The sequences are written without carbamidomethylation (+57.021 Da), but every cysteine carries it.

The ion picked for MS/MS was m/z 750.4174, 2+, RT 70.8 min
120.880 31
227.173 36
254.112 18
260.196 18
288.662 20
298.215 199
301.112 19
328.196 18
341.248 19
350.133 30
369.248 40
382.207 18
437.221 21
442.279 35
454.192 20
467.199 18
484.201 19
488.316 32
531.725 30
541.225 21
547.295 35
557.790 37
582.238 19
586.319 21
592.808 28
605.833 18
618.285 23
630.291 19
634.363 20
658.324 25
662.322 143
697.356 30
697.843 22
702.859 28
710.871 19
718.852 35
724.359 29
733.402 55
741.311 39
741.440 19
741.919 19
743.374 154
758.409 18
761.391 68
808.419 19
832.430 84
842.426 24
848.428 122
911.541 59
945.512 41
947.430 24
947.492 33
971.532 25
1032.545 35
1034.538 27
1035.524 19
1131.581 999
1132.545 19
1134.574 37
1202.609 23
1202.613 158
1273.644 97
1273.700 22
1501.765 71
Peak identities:
227.173 → b2
298.215 → b3
369.248 → b4
557.790 → y10-NH3++
592.808 → y11-H2O++
733.402 → y6
848.428 → y7
947.492 → y8
1034.538 → y9
1131.581 → y10
1202.613 → y11
1273.644 → y12
First choice: ILAAPSVDTLNVMR (prob. 0.99)
PTMs: none | Elemental formula: C65H114N18O20S | Error: +1.7 ppm | Bond coverage: 7 of 13 | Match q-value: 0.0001 | Order taken from the database: T9-R14

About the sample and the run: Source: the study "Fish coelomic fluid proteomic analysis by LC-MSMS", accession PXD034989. Enzymatic digestion was performed using trypsin. Instrument used: timsTOF Pro.